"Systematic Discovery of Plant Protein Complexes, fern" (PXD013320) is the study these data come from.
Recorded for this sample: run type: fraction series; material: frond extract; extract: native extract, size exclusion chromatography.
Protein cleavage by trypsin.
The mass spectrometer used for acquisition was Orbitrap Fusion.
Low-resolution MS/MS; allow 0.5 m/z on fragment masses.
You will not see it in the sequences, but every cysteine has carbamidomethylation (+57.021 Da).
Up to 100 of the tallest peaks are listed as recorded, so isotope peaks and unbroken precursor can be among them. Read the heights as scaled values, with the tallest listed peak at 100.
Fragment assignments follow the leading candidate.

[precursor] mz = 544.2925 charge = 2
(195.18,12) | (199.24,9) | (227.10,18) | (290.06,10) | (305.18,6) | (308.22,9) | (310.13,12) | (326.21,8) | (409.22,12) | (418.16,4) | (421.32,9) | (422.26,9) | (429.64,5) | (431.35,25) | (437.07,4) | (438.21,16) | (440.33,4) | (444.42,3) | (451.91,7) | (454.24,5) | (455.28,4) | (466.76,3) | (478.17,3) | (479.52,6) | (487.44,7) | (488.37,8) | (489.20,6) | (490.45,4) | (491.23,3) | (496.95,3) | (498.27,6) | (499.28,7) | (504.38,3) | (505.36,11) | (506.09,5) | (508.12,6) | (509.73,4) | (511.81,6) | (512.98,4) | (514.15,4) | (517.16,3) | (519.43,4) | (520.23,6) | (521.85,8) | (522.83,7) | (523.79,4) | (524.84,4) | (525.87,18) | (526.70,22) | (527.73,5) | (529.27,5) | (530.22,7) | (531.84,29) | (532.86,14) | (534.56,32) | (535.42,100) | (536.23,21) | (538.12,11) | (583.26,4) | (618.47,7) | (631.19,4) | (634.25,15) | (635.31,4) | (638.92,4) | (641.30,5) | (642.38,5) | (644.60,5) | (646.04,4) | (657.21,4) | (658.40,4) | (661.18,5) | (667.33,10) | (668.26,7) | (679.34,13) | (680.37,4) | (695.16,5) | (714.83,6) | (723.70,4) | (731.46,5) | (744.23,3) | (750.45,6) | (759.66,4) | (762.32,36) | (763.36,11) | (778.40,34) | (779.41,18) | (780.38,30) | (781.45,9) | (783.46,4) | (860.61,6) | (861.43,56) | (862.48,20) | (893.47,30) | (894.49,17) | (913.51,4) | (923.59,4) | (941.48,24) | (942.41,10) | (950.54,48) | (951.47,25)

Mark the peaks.
precursor-18^2 535.42; y8 950.54; b7 778.40; y7 893.47; y6 780.38; y8 iso1 951.47; b8 941.48; b7 iso1 779.41; y7 iso1 894.49; b6 679.34; b2 195.18; y3 409.22; y2 310.13; b8 iso1 942.41; y5 667.33; b3-18 290.06; b4 421.32; y6 iso1 781.45; b3 308.22; y4-18 520.23; b6 iso1 680.37

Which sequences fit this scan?
HGLIEEVYK, 99%

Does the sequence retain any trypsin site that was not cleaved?
Missed sites: 0.

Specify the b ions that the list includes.
b2, b3, b4, b6, b7 and b8.